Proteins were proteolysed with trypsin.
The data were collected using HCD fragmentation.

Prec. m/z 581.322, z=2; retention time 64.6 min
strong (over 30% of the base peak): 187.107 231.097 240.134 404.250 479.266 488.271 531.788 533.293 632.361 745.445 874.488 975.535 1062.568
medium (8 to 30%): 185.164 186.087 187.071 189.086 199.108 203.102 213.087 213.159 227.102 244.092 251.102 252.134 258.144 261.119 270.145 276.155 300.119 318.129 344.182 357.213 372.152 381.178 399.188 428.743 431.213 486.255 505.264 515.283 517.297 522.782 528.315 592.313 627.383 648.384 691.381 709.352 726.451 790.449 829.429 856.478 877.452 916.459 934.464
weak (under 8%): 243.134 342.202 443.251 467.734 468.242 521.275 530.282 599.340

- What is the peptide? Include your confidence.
  VSTELVEKEK
Match confidence: 99%

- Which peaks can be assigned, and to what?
  - 745.45: y6
- 975.54: y8
- 1062.57: y9
- 632.36: y5
- 874.49: y7
- 531.79: y9++
- 533.29: y4
- 488.27: y8++
- 404.25: y3
- 187.11: b2
- 231.10: internal-TE
- 479.27: y8-H2O++
- 270.15: b3-H2O
- 258.14: y2-H2O
- 185.16: internal-LV-CO
- 203.10: internal-TE-CO
- 318.13: internal-STE
- 276.16: y2
- 431.21: internal-STEL
- 856.48: y7-H2O
- 515.28: y4-H2O
- 300.12: internal-STE-H2O
- 213.09: internal-TE-H2O
- 344.18: internal-TEL
- 189.09: internal-ST
- 399.19: b4-H2O
- 428.74: y7-H2O++
- 522.78: y9-H2O++
- 357.21: internal-VEK
- 486.26: internal-VEKE
- 213.16: internal-LV
- 243.13: internal-EL
- 342.20: internal-ELV
- 530.28: b5
- 443.25: internal-TELV

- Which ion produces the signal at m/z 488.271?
  Peak m/z 488.271 -> y8++: the last 8 residues (TELVEKEK), charge 2+.

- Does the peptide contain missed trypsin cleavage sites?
  1, namely after K8.

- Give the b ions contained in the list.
  b2 and b5.